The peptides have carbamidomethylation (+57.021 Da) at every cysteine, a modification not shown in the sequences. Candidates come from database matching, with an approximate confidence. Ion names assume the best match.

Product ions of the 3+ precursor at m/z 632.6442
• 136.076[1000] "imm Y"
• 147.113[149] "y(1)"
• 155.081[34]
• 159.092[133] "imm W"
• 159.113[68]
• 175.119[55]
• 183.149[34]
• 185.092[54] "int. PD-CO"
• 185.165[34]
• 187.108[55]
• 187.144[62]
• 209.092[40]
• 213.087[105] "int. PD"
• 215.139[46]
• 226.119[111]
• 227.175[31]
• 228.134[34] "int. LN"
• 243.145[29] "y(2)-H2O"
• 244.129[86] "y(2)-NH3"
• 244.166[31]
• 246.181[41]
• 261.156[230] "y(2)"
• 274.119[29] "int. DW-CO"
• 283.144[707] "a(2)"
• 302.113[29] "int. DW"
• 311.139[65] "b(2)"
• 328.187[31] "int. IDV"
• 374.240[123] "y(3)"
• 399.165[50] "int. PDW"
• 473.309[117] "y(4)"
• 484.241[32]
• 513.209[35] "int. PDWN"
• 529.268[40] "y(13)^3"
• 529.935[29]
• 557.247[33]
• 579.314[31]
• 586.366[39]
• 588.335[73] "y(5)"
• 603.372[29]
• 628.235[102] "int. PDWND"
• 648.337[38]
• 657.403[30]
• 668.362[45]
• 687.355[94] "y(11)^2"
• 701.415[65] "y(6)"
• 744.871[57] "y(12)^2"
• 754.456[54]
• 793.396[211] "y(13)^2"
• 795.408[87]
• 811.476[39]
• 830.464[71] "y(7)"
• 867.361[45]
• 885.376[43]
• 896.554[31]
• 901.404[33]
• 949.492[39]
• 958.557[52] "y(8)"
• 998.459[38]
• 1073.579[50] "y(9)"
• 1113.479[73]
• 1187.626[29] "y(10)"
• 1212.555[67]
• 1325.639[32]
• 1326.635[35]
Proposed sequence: FYPDWNDKEIDVLNK [secure, 99%]
Chemical formula: C88H126N20O27; Calculated mass: 1894.9101 Da; Intensity explained: 71%; Backbone bonds with an ion: 13 of 14; Neutral mass: 1894.911 Da; Order not shown by the fragments: F1-Y2

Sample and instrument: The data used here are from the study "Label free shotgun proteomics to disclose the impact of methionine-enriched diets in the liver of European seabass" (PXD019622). Material from Dicentrarchus labrax was analysed. Sample conditions: material: liver; time: 85 days of feeding. Digestion protease: trypsin. Measurements were performed with Q Exactive as the instrument.